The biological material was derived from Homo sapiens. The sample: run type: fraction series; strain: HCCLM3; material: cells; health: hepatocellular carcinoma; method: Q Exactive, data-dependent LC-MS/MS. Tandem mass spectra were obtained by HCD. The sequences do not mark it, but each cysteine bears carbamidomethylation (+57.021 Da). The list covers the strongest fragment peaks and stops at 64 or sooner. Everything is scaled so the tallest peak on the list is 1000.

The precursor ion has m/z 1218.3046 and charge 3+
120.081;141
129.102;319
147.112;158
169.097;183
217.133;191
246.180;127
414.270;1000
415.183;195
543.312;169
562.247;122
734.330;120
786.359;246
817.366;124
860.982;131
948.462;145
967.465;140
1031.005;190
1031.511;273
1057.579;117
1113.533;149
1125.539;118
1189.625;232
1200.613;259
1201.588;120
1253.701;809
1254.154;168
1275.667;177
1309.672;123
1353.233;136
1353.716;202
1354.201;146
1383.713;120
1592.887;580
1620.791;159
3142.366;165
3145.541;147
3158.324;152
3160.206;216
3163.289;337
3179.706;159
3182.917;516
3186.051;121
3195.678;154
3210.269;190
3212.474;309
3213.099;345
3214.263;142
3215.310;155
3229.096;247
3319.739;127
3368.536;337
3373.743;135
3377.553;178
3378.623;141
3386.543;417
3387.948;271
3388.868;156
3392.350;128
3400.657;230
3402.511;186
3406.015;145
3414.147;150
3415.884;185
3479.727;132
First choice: FPSTETATLAQKPSQDTEKPLEPVSTVQVEPAVK (fairly high, 90%)
Monoisotopic mass: 3651.8883 Da
Precursor error: +1.0 ppm
Backbone bonds with an ion: 12 of 33
Protein's organism: Homo sapiens
Neutral mass: 3651.892 Da
Annotated peaks:
120.081;141 (Imm-F)
129.102;319 (y1-H2O+)
147.112;158 (y1+)
169.097;183 (?)
217.133;191 (a2+)
246.180;127 (y2+)
414.270;1000 (y4+)
415.183;195 (internal PSTE)
543.312;169 (y5+)
562.247;122 (b5+)
734.330;120 (b7+)
786.359;246 (?)
817.366;124 (b8-H2O+)
860.982;131 (y16++)
948.462;145 (b9+)
967.465;140 (?)
1031.005;190 (b19++)
1031.511;273 (b19++ iso1)
1057.579;117 (y10+)
1113.533;149 (?)
1125.539;118 (?)
1189.625;232 (y22++)
1200.613;259 (?)
1201.588;120 (?)
1253.701;809 (y12+)
1254.154;168 (?)
1275.667;177 (b12+)
1309.672;123 (?)
1353.233;136 (y25++)
1353.716;202 (?)
1354.201;146 (?)
1383.713;120 (?)
1592.887;580 (y15+)
1620.791;159 (?)
3142.366;165 (?)
3145.541;147 (?)
3158.324;152 (?)
3160.206;216 (?)
3163.289;337 (?)
3179.706;159 (?)
3182.917;516 (?)
3186.051;121 (?)
3195.678;154 (?)
3210.269;190 (?)
3212.474;309 (?)
3213.099;345 (?)
3214.263;142 (?)
3215.310;155 (?)
3229.096;247 (?)
3319.739;127 (?)
3368.536;337 (?)
3373.743;135 (?)
3377.553;178 (?)
3378.623;141 (?)
3386.543;417 (?)
3387.948;271 (?)
3388.868;156 (?)
3392.350;128 (?)
3400.657;230 (?)
3402.511;186 (?)
3406.015;145 (?)
3414.147;150 (?)
3415.884;185 (?)
3479.727;132 (?)